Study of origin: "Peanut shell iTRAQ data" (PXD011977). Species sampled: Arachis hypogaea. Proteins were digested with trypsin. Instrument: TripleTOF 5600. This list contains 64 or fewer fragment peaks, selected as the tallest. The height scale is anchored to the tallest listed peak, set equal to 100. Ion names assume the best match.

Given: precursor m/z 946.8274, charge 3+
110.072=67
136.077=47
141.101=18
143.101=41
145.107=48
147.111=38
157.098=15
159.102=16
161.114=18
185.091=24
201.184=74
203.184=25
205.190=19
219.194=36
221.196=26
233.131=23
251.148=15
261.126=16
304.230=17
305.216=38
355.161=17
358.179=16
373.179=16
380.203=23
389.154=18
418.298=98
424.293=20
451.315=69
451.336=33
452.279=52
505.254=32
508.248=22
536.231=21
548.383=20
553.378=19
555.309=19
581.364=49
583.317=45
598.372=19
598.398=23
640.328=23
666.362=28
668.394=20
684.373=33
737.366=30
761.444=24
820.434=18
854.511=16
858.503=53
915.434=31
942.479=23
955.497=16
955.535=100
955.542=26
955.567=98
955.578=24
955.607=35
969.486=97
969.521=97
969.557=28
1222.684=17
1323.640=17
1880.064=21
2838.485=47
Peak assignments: y1 +K(+304.21) at 451.315 | y2 +F at 598.398 | y3 +Y at 761.444 | y4 +P at 858.503 | y5 +P at 955.567 | b1 +(+304.21)-L at 418.298 | b2 +Y at 581.364 | b3 +S at 668.394 | b5 +WD at 969.486 | b9-H2O at 1323.640 | internal PPY at 358.179 | H immonium at 110.072 | Y immonium at 136.077 | cleaved tag at 305.216
Leading candidate: (+304.21)-LYSWDPSSTYIHEPPYFK(+304.21) (near certain)
PTMs: an iTRAQ 8-plex tag on the N-terminus and an iTRAQ 8-plex tag on K18 | Molecular formula: C122[13C]14H192N28[15N]2O36 | Theoretical neutral mass: 2837.4526 Da | Bonds covered: 9 of 17 | Order not fixed by the main ion series: W4-D5, P6-E13